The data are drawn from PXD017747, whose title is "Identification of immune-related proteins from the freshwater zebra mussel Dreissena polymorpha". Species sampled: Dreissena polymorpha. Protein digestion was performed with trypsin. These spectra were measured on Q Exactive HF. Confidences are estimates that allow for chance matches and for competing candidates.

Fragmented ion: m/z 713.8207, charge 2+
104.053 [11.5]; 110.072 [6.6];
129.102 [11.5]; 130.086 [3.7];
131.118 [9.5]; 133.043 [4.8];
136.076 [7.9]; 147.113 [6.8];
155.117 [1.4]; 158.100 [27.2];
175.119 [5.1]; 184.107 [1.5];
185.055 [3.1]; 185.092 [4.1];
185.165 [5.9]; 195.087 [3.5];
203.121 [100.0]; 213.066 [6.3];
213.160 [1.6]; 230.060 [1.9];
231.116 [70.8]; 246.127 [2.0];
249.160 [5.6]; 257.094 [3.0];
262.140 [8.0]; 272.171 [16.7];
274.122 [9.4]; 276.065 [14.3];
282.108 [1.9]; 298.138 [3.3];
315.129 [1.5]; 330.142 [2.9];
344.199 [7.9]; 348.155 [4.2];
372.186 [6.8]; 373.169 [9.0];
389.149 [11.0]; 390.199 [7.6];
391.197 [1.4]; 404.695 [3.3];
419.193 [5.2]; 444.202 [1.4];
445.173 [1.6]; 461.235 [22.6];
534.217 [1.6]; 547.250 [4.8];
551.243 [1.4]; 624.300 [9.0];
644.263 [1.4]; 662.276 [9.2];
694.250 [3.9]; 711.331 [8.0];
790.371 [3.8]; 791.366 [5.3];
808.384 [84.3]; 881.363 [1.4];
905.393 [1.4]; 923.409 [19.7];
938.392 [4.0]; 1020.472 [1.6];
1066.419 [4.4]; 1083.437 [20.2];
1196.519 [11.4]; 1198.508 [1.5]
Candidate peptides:
- MVIC(+57.02)DPSYAQDK (99%)
Calculated mass: 1425.6268 Da; Explained intensity: 81%; Bonds covered: 10 of 11; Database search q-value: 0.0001
Fragment ions: 147.113: y1, 262.140: y2, 390.199: y3, 461.235: y4, 624.300: y5, 711.331: y6, 808.384: y7, 404.695: y7++, 923.409: y8, 1083.437: y9, 1196.519: y10, 231.116: b2, 344.199: b3, 129.102: y1-H2O, 130.086: y1-NH3, 372.186: y3-H2O, 373.169: y3-NH3, 790.371: y7-H2O, 905.393: y8-H2O, 1066.419: y9-NH3, 203.121: a2, 185.092: PS internal, 185.165: VI-CO internal, 213.160: VI internal, 246.127: IC(+57.02)-CO internal, 274.122: IC(+57.02) internal, 276.065: C(+57.02)D internal, 315.129: AQD internal, 330.142: PSY-H2O internal, 348.155: PSY internal, 389.149: IC(+57.02)D internal, 419.193: PSYA internal, 547.250: PSYAQ internal, 662.276: PSYAQD internal, 104.053: imm(M), 133.043: imm(C(cam)), 136.076: imm(Y)